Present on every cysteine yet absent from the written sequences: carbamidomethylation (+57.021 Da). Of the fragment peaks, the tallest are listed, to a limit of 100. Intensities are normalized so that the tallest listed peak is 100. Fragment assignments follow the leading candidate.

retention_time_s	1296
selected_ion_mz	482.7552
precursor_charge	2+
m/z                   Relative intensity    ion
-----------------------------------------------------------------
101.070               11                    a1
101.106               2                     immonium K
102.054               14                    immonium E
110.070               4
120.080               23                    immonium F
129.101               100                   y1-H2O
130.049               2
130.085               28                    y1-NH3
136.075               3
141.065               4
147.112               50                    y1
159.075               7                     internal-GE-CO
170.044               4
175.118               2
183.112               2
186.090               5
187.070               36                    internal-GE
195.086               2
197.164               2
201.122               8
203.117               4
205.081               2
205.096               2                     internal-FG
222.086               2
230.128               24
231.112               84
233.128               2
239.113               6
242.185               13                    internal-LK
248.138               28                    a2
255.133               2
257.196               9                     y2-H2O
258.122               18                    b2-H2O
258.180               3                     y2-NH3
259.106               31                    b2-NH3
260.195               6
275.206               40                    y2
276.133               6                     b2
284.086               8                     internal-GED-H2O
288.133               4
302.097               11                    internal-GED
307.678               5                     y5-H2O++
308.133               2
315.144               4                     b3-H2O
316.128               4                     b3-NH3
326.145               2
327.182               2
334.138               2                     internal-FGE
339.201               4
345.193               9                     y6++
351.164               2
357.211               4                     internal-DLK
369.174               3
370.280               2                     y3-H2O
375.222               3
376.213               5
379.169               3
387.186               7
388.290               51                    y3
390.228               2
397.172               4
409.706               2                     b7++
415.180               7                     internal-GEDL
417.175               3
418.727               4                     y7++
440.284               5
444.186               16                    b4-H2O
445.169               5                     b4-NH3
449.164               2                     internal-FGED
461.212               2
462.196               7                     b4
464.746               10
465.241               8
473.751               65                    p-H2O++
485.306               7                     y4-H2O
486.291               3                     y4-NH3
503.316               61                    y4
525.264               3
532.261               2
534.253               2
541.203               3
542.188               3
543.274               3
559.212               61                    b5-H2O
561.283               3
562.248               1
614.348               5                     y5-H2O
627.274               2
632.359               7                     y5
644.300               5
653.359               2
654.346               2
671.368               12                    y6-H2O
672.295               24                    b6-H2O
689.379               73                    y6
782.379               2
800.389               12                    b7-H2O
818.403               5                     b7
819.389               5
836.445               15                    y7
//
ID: QFGEDLKK [99%]
Chemical formula: C43H69N11O14
Mass error: -6.9 ppm
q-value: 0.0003
Observed mass: 963.496 Da

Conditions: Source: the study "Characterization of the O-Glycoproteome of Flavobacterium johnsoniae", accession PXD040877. Source organism: Flavobacterium johnsoniae UW101. Sample details: strain: UW101; material: soluble fraction; extract: SDS-PAGE gel bands, trypsin digest. Enzyme used for proteolysis: trypsin. Spectra were acquired on Orbitrap Fusion Lumos.